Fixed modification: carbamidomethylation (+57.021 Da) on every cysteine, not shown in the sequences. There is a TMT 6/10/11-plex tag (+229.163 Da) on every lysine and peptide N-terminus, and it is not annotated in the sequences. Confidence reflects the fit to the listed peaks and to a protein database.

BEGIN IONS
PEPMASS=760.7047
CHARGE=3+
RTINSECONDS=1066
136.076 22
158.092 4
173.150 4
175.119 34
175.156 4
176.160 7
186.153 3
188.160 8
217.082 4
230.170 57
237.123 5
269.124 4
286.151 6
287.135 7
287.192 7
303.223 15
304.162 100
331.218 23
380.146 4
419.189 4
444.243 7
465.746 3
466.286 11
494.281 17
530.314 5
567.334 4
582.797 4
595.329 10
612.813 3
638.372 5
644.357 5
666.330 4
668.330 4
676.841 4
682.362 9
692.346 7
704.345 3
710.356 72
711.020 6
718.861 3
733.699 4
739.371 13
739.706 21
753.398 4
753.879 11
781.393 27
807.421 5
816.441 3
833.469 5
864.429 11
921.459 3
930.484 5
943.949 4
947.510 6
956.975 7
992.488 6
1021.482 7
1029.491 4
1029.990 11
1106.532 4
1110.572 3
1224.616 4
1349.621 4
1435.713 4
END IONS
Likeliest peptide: TYTDAM(ox)QNYNGKDER
How sure: 99%
PTMs: oxidation on M6
Calculated monoisotopic mass: 2279.0894 Da
Precursor error: +1.3 ppm
Organism: Rattus norvegicus
Order not shown by the fragments: G11-K12
Peak assignments:
| m/z | ion |
|---|---|
| 304.16 | y2+ |
| 710.36 | b4+ |
| 230.17 | intact tag |
| 175.12 | y1+ |
| 781.39 | b5+ |
| 331.22 | b1+ |
| 136.08 | Y immonium |
| 739.71 | parent-CH4SO+++ 13C |
| 494.28 | b2+ |
| 303.22 | a1+ |
| 739.37 | parent-CH4SO+++ |
| 864.43 | b6-CH4SO+ |
| 466.29 | a2+ |
| 595.33 | b3+ |
| 682.36 | a4+ |
| 692.35 | b4-H2O+ |
| 287.14 | y2-NH3+ |
| 992.49 | b7-CH4SO+ |
| 947.51 | y6+ |
| 286.15 | y2-H2O+ |
| 530.31 | internal-GKD |
| 930.48 | y6-NH3+ |
| 833.47 | y5+ |
| 644.36 | internal-NGKD |
| 1224.62 | y8+ |
| 668.33 | y9-NH3++ |
| 158.09 | y1-NH3+ |
| 217.08 | internal-TD |
| 753.40 | a5+ |
| 419.19 | y3+ |
| 1435.71 | y10-CH4SO+ |
| 380.15 | internal-YTD |
| 567.33 | a3+ |
| 676.84 | y9++ |
| 1106.53 | b8-CH4SO+ |
| 465.75 | y6-NH3++ |
| 816.44 | y5-NH3+ |
| 1110.57 | y7+ |
| 612.81 | y8++ |

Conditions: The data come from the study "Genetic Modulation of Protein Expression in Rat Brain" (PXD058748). Species sampled: Rattus norvegicus. Recorded for this sample: material: whole brain. Digestion protease: trypsin. Instrument and fragmentation method: Orbitrap Fusion, HCD.